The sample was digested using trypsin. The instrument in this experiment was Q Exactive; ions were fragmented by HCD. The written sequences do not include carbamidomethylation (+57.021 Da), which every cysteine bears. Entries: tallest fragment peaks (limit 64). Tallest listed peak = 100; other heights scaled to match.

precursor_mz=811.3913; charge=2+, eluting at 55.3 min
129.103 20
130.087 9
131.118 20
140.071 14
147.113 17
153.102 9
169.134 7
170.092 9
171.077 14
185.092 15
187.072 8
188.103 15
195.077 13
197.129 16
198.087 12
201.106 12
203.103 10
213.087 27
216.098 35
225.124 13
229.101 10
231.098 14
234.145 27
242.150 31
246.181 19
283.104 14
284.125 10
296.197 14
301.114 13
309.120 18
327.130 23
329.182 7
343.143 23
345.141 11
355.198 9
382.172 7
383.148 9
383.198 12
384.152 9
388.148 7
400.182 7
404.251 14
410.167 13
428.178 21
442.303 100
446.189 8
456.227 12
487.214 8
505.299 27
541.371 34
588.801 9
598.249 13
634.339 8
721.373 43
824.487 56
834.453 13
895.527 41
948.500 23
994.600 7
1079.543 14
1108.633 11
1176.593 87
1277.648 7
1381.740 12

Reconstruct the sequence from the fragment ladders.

A neutral mass of 1620.768 Da follows from the precursor at m/z 811.3913 with charge 2+.

The y-ion series, read from the C-terminus, with a start of 19.018 (water plus a proton):
y1 147.113: +128.095 = K
y2 234.145: +87.032 = S
y4 404.251: +170.106 = a gap that could be A + V, or G + L/I
y5 505.299: +101.048 = T
y6 634.339: +129.040 = E
y7 721.373: +87.034 = S
y8 834.453: +113.080 = L/I
y9 948.500: +114.047 = N
y10 1079.543: +131.043 = M
y11 1176.593: +97.050 = P
y12 1277.648: +101.055 = T
From: last y ion; to: whole peptide (MH+); difference: 344.13 = a gap that this step does not resolve

b series, N-terminal residue first, counted from a proton (1.007):
b2 231.098: +230.091 = a gap that could be E + T, or M + V
b3 345.141: +114.043 = N
b4 446.189: +101.048 = T

That gives <gap 230.091>NTPMNLSET<gap 170.106>SK; these steps do not settle the rest. Each L may be isoleucine.

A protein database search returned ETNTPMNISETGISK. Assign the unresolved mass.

ET weighs 230.090, for the gap of 230.091.
GI weighs 170.106, for the gap of 170.106.
Calculated mass 1620.767 Da; observed 1620.768 Da.

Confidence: 0.99
Interpreted peaks: y1-H2O at 129.103; y1-NH3 at 130.087; y1 at 147.113; a2 at 203.103; b2-H2O at 213.087; b2 at 231.098; y2 at 234.145; b3-H2O at 327.130; int PMN at 343.143; b3 at 345.141; y4 at 404.251; b4-H2O at 428.178; b4 at 446.189; int PMNI at 456.227; y5 at 505.299; y11++ at 588.801; y6 at 634.339; y7 at 721.373; y8 at 834.453; y9 at 948.500; y10 at 1079.543; y11 at 1176.593; y12 at 1277.648